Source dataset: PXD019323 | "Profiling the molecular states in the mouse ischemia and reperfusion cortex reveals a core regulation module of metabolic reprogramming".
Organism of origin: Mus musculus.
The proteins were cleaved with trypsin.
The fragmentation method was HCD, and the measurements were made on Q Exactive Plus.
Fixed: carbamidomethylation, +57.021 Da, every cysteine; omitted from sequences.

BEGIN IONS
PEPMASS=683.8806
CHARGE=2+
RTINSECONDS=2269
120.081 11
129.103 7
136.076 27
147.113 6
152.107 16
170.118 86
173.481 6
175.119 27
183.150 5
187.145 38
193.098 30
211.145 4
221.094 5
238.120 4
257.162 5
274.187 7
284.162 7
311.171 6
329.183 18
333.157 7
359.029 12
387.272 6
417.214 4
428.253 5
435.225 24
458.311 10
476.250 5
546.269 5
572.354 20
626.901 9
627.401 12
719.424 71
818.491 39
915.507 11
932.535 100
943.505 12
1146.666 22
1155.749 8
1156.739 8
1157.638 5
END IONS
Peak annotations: 175.119 y1 +R, 274.187 y2 +V, 387.272 y3 +L, 458.311 y4 +A, 572.354 y5 +N, 719.424 y6 +F, 818.491 y7 +V, 932.535 y8 +N, 1146.666 y9 +K[hydroxyisobutyryl], 221.094 b2 +GY, 435.225 b3 +K[hydroxyisobutyryl], 257.162 y2-NH3, 915.507 y8-NH3, 417.214 b3-H2O, 193.098 a2, 329.183 int(K[hydroxyisobutyryl]N), 333.157 int(FNA), 428.253 int(K[hydroxyisobutyryl]NV), 120.081 immonium F, 136.076 immonium Y
Sequences that fit:
* GYK[hydroxyisobutyryl]NVFNALVR (very likely, 90%)
Modifications: hydroxyisobutyrylation on K3 | Monoisotopic mass: 1365.7405 Da | Error: +4.5 ppm | Explained intensity: 63% | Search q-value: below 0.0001 | Measured neutral mass: 1365.747 Da | Order not shown by the fragments: G1-Y2